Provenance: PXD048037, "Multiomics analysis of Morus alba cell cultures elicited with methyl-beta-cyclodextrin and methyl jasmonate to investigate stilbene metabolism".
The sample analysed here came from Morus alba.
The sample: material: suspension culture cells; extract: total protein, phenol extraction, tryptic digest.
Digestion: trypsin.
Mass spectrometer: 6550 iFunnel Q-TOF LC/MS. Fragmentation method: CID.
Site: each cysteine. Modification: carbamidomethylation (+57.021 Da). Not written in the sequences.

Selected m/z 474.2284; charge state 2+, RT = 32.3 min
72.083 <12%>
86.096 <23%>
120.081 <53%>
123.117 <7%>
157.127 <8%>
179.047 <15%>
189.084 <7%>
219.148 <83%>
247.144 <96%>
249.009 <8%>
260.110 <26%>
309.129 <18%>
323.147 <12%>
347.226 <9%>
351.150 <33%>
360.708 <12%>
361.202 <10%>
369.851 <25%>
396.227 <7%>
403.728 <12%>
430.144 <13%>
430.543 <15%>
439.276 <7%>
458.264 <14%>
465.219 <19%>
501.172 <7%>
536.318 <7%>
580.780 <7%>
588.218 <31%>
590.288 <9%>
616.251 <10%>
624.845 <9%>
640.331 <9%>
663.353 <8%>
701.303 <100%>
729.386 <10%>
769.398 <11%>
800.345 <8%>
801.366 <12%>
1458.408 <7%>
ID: FVLSAGHGC [85%]
Mods: only the fixed ones | Elemental formula: C41H62N12O12S | Monoisotopic mass: 946.4331 Da | Matched intensity: 64% | Bonds covered: 4 of 8 | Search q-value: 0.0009 | Observed mass: 946.442 Da | Specificity: one end was not made by the enzyme | Order not shown by the fragments: F1-V2, S4-A5, G6-G8
Assignments:
mz,ion
179.047,y1
430.144,y4
588.218,y6
701.303,y7
351.150,y7++
247.144,b2
769.398,b8
219.148,a2
465.219,parent-H2O++
323.147,internal-AGHG
72.083,Imm-V
86.096,Imm-L/I
120.081,Imm-F